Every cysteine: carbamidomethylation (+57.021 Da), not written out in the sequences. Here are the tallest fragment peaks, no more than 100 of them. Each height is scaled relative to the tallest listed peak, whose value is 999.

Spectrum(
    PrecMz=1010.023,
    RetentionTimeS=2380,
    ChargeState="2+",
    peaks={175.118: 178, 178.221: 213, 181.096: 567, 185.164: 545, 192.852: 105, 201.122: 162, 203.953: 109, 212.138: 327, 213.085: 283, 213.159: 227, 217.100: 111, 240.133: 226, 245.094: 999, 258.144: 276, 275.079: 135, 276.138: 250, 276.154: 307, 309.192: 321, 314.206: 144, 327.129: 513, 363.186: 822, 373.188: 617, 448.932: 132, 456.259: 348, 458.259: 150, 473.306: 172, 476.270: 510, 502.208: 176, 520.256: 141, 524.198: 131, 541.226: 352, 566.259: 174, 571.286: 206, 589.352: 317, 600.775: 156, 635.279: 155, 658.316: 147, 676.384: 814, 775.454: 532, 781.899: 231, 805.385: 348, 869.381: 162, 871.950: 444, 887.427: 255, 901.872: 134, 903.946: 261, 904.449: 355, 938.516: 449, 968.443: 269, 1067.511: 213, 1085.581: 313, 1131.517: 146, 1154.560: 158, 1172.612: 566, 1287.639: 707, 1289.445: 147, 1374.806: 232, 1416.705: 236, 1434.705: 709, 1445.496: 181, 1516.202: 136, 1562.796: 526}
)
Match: VLPM(+15.99)KFDSFYVSLLSEK (99%)
Formula: C95H147N19O27S; Bonds covered: 13 of 16; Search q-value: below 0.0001; Protein match: Methyltransferase type 11 (Fjoh_1001, A5FL84); Residues: 228-244; Measured neutral mass: 2018.031 Da; Stretches of unproven order: V1-L2, P3-M4, E16-K17
Fragment annotation: 276.154 [y2+ +EK]; 363.186 [y3+ +S]; 476.270 [y4+ +L]; 589.352 [y5+ +L]; 676.384 [y6+ +S]; 775.454 [y7+ +V]; 938.516 [y8+ +Y]; 1085.581 [y9+ +F]; 1172.612 [y10+ +S]; 1287.639 [y11+ +D]; 1434.705 [y12+ +F]; 1562.796 [y13+ +K]; 781.899 [y13++]; 903.946 [y15++ +PM(+15.99)]; 213.159 [b2+ +VL]; 258.144 [y2-H2O+]; 458.259 [y4-H2O+]; 1416.705 [y12-H2O+]; 871.950 [y15-CH4SO++]; 185.164 [a2+]; 201.122 [int(SL)]; 217.100 [int(PM(+15.99)-CO)]; 245.094 [int(PM(+15.99))]; 276.138 [int(M(+15.99)K)]; 314.206 [int(SLL)]; 373.188 [int(PM(+15.99)K)]; 520.256 [int(PM(+15.99)KF)]; 635.279 [int(PM(+15.99)KFD)]; 904.449 [y15++ iso1]

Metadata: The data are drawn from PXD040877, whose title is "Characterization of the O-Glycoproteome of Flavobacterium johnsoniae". The biological material was derived from Flavobacterium johnsoniae UW101. Recorded for this sample: strain: UW101; material: soluble fraction; extract: SDS-PAGE gel bands, trypsin digest. Proteins were subjected to digestion with trypsin. Tandem mass spectra were obtained on Orbitrap Fusion Lumos.